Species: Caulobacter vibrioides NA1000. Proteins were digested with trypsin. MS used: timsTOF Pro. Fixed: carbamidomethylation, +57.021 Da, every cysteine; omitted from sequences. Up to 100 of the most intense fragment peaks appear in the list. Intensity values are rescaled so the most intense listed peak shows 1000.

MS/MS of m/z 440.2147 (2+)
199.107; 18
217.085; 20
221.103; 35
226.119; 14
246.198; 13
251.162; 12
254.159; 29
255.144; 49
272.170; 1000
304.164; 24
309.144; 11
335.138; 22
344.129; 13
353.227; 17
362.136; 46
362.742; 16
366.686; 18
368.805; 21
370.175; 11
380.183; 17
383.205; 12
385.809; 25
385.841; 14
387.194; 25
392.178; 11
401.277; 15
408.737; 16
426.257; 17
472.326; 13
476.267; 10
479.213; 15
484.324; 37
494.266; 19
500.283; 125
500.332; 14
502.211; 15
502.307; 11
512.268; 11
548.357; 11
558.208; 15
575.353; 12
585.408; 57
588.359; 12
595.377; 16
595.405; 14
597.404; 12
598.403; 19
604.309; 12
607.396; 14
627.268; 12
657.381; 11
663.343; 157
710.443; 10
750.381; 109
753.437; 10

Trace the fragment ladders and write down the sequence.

Precursor (2+) at m/z 440.2147: neutral mass 878.415 Da.

With water plus a proton (19.018) as the starting point, the y ladder from the C-terminus reads:
y2 272.170: +253.152 = a gap (could be P + R, in either order)
y3 387.194: +115.024 = D
y4 500.283: +113.089 = L/I
y5 663.343: +163.060 = Y
y6 750.381: +87.038 = S
Final y -> MH+: 129.04 = E

What the steps support is ESYLD[253.152]; they leave the rest open. Read L as L or I.

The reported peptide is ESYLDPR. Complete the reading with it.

PR accounts for the 253.152 gap (calc. 253.154).
Total: 878.413 Da calculated, 878.415 Da from the precursor.

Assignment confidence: 0.99
Peak annotations: b2 (217.085), y2-H2O (254.159), y2-NH3 (255.144), y2 (272.170), b3-H2O (362.136), y6-H2O^2+ (366.686), y3-NH3 (370.175), y3 (387.194), int. YLD (392.178), int. SYLD (479.213), y4 (500.283), y5 (663.343), y6 (750.381)